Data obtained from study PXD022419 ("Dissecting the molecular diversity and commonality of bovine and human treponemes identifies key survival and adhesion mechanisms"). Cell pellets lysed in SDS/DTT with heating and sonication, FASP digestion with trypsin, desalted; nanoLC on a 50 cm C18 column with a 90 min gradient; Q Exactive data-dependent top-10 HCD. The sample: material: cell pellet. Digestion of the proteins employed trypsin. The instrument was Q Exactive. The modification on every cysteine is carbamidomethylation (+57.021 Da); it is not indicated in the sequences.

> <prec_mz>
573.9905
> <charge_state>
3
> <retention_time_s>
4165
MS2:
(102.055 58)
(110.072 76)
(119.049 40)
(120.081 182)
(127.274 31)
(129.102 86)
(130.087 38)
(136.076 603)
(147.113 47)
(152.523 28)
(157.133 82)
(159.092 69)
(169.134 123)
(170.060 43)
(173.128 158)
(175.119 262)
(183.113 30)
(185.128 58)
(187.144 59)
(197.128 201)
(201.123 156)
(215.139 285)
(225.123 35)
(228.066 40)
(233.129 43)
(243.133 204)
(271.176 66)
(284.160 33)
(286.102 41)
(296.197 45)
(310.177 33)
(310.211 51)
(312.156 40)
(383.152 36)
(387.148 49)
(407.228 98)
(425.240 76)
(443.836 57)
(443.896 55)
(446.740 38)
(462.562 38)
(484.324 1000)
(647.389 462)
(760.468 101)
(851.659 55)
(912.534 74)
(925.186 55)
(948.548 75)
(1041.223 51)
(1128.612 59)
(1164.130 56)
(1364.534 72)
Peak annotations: 175.119 -> y1 | 484.324 -> y4 | 647.389 -> y5 | 760.468 -> y6 | 948.548 -> y8 | 243.133 -> b2 | 271.176 -> y2-17 | 225.123 -> b2-18 | 425.240 -> b4-18 | 102.055 -> a1 | 215.139 -> a2 | 169.134 -> int(PV-28) | 173.128 -> int(IS-28) | 183.113 -> int(IS-18) | 197.128 -> int(PV) | 201.123 -> int(IS) | 310.211 -> int(PVL) | 136.076 -> immonium Y
Assignment: ELISISESTLYPVLR
Estimated probability: 90%
Lower-ranked matches: none close
Mods: none
Theoretical neutral mass: 1718.9455 Da
Matched intensity: 67%
Cleavages seen: 6 of 14
Precursor neutral mass: 1718.950 Da
Order not fixed by the main ion series: E1-L2, I3-E7, S8-T9, P12-L14